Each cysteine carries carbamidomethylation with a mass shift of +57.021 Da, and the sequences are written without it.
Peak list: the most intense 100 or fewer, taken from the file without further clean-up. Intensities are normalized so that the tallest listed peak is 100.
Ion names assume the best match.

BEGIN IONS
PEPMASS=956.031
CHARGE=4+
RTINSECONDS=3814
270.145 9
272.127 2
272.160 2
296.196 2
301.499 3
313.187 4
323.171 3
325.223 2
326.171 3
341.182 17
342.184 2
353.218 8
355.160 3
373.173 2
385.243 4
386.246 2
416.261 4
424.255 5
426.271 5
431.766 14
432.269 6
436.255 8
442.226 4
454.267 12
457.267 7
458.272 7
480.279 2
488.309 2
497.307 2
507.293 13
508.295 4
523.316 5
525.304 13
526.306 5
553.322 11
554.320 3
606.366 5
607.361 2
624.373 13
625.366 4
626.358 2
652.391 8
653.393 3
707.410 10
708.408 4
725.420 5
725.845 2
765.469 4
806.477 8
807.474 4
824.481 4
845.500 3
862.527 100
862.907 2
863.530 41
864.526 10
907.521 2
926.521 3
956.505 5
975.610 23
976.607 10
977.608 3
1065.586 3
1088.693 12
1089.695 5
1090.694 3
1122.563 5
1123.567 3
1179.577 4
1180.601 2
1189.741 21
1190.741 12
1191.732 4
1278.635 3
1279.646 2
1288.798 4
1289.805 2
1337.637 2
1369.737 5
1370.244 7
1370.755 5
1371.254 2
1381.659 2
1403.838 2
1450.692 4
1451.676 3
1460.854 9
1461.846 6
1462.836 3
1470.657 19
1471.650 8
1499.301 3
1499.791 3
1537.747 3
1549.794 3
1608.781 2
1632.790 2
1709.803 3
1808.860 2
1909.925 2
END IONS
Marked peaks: b3 = 270.145, internal AVT = 272.160, a4 = 313.187, b4-18 = 323.171, b4 = 341.182, b4 M+1 = 342.184, internal PAAL = 353.218, internal GDVT = 373.173, internal LAVT = 385.243, internal LAVT M+1 = 386.246, y3 = 416.261, internal PAALA = 424.255, a5 = 426.271, y7^2 = 431.766, y7^2 M+1 = 432.269, b5-18 = 436.255, b5 = 454.267, y8^2 = 488.309, a6 = 497.307, b6-18 = 507.293, b6-18 M+1 = 508.295, b6 = 525.304, b6 M+1 = 526.306, y4 = 553.322, y4 M+1 = 554.320, b7-18 = 606.366, b7 = 624.373, y5 = 652.391, y5 M+1 = 653.393, b8-18 = 707.410, b8-18 M+1 = 708.408, b8 = 725.420, y6 = 765.469, b9-18 = 806.477, b9-18 M+1 = 807.474, b9 = 824.481, y7-17 = 845.500, y7 = 862.527, y7 M+1 = 863.530, y7 M+2 = 864.526, b10-18 = 907.521, y8 = 975.610, y8 M+1 = 976.607, y8 M+2 = 977.608, b12-18 = 1065.586, y9 = 1088.693, y9 M+1 = 1089.695, y9 M+2 = 1090.694, y10 = 1189.741, y10 M+1 = 1190.741, y11 = 1288.798, y11 M+1 = 1289.805, y12 = 1403.838, y13 = 1460.854, y13 M+1 = 1461.846, y30^2 = 1499.301, y30^2 M+1 = 1499.791
Suggested sequence: TPAALAVTVTGTPAAARPVAADSDGVGDVTLLPIVHQLR (very high)
Modifications: none; Calculated monoisotopic mass: 3820.0847 Da; Explained intensity: 75%; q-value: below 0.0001; Observed mass: 3820.095 Da; Order not fixed by the main ion series: T1-A3, T10-V26, Q37-R39

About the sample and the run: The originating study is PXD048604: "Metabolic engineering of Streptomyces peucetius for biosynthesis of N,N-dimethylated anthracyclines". The sample analysed here came from Streptomyces peucetius subsp. caesius. For digestion, trypsin was used. The spectra come from Q Exactive HF, and fragmentation was by HCD.